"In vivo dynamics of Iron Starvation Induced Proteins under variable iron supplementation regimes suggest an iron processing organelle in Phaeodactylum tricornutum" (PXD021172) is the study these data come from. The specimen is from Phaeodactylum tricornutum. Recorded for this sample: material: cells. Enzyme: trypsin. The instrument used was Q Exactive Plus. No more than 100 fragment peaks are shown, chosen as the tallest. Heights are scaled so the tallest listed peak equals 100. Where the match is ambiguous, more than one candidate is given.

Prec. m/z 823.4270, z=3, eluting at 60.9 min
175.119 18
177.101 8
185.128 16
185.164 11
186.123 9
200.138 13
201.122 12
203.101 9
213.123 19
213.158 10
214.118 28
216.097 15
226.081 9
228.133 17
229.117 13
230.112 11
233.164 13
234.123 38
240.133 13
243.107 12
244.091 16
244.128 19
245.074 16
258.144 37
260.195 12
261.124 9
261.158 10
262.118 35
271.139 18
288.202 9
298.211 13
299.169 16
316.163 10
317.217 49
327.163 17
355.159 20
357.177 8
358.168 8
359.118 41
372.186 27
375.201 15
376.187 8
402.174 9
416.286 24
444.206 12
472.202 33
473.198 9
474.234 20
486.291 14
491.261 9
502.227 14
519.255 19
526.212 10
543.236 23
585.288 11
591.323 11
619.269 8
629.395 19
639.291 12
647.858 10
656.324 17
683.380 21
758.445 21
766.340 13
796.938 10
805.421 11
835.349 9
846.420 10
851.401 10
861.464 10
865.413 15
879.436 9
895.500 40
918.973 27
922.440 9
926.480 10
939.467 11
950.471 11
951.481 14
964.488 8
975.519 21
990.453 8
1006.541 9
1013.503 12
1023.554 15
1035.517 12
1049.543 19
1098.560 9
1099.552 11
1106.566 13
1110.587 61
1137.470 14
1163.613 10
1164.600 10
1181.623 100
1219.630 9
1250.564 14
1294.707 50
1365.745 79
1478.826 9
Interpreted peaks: y2 +LK (260.195), y3 +G (317.217), y4 +V (416.286), y6 +NV (629.395), y7 +E (758.445), y8 +H (895.500), y9 +Q (1023.554), y10 +S (1110.587), y11 +A (1181.623), y12 +I (1294.707), y12 2+ (647.858), y13 +A (1365.745), y13 2+ (683.380), y14 +I (1478.826), y15 2+ +N (796.938), y16 2+ +E (861.464), y17 2+ +D (918.973), y18 2+ +L (975.519), b3 +TGV (258.144), b4 +N (372.186), b5 +F (519.255), b9 (990.453), y11-H2O (1163.613), y11-NH3 (1164.600), b3-H2O (240.133), b4-NH3 (355.159), b5-NH3 (502.227), a5 (491.261), IA internal (185.128), VN-CO internal (186.123), NI-CO internal (200.138), LD-CO internal (201.122), VN internal (214.118), SQ internal (216.097), EN-H2O internal (226.081), NI internal (228.133), LD internal (229.117), FL-CO internal (233.164), NF-CO internal (234.123), EN internal (244.091), DE internal (245.074), FL internal (261.158), NF internal (262.118), GVN internal (271.139), IAI internal (298.211), NIA internal (299.169), ENI internal (357.177), DEN internal (359.118), NFL internal (375.201), FLD internal (376.187), LDEN internal (472.202)
Best hit: TGVNFLDENIAIASQHENVVGLK 0.90
Mods: none; Elemental formula: C108H174N30O36; Theoretical neutral mass: 2467.2707 Da; Error: -4.7 ppm; Intensity explained: 66%; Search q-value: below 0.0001; Source protein: 4-hydroxy-tetrahydrodipicolinate synthase (PTTT1_LOCUS53308, A0A8J9TFA1); Measured neutral mass: 2467.259 Da